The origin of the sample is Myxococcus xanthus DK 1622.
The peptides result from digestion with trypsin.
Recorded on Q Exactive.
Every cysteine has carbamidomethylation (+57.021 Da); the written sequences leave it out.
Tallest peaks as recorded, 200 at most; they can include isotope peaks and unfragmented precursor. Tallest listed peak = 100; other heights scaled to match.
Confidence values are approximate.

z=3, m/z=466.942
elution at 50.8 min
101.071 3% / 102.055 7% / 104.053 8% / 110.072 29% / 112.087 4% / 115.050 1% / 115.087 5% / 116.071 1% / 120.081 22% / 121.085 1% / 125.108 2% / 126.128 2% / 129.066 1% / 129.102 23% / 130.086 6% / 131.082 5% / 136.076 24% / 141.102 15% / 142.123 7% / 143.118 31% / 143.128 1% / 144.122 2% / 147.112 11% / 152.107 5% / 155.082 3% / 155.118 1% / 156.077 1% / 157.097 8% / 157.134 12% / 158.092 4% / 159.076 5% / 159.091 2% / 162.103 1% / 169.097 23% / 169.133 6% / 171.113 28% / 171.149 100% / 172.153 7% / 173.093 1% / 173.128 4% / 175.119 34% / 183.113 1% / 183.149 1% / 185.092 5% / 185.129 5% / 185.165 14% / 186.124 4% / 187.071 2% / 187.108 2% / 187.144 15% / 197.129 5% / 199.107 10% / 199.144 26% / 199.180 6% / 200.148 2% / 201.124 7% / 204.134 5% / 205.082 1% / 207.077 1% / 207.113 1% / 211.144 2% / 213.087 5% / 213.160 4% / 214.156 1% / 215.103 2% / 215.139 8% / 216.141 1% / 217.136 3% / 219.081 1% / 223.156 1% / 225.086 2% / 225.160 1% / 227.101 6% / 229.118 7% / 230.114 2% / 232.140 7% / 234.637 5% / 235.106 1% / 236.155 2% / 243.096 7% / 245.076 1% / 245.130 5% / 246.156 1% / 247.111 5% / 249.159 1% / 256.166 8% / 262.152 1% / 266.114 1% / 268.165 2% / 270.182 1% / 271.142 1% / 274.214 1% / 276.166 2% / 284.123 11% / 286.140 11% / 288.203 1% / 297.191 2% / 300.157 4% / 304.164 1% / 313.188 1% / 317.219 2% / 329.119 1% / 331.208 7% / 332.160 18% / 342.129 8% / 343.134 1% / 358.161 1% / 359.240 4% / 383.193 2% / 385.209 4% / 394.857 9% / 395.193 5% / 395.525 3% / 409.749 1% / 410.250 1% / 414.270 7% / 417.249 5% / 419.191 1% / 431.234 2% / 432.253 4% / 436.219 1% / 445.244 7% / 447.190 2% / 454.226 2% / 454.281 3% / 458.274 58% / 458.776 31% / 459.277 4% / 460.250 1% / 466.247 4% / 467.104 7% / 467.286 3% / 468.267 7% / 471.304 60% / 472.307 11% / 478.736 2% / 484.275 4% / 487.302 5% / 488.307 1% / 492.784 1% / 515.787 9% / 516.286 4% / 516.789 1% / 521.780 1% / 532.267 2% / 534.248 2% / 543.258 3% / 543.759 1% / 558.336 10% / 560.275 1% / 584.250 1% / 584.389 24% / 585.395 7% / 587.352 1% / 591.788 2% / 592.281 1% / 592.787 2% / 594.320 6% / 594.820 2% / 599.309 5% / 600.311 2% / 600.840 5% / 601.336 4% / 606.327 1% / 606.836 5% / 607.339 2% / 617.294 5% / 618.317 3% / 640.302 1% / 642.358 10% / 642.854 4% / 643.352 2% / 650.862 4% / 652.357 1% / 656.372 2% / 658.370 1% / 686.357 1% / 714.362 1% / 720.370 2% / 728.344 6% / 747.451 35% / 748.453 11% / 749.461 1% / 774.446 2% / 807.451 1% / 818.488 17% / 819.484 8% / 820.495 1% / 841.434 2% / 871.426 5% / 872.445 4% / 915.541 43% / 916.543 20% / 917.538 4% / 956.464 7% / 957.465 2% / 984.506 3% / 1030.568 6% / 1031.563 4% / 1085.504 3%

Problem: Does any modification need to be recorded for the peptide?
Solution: No, none.

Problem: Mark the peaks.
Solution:
- y1, 175.12
- y4, 471.30
- y4++, 236.16
- y5, 584.39
- y6, 747.45
- y7, 818.49
- y7++, 409.75
- y8, 915.54
- y8++, 458.27
- y9, 1030.57
- y9++, 515.79
- y11++, 600.84
- b2, 199.14
- b3, 256.17
- b5, 484.28
- y1-NH3, 158.09
- y4-NH3, 454.28
- a2, 171.15
- internal VG-CO, 129.10
- internal PA-CO, 141.10
- internal GL-CO, 143.12
- internal VG, 157.10
- internal PA, 169.10
- internal GL, 171.11
- internal LP-CO, 183.15
- internal DP-CO, 185.09
- internal LD-CO, 201.12
- internal AY-CO, 207.11
- internal LP, 211.14
- internal DP, 213.09
- internal LD, 229.12
- internal AY, 235.11
- internal VGL, 270.18
- internal DPA, 284.12
- internal GLD, 286.14
- internal PAK, 297.19
- internal PAY, 332.16
- internal GLDP, 383.19
- internal VGLD, 385.21
- internal PAYL, 445.24
- internal DPAY, 447.19
- imm. R-NH3, 112.09
- imm. Y, 136.08
- internal GL-CO isotope, 144.12
- a2 isotope, 172.15
- b2 isotope, 200.15
- y7++ isotope, 410.25
- y8++ isotope, 458.78
- y8++ 2nd isotope, 459.28
- y4 isotope, 472.31
- y9++ isotope, 516.29
- y9++ 2nd isotope, 516.79
- y5 isotope, 585.40
- y11++ isotope, 601.34
- y6 isotope, 748.45
- y6 2nd isotope, 749.46
- y7 isotope, 819.48
- y7 2nd isotope, 820.50
- y8 isotope, 916.54
- y9 isotope, 1031.56

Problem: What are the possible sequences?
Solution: VVGLDPAYLPAKR 99%
Likely co-fragmented peptide: LTPEDLEMHVGR, charge 3, m/z 466.24; its peaks: b2 215.14, y2 232.14, y3 331.21, y4 468.27, y5 599.31, y7 841.43, y8 956.46, y9 1085.50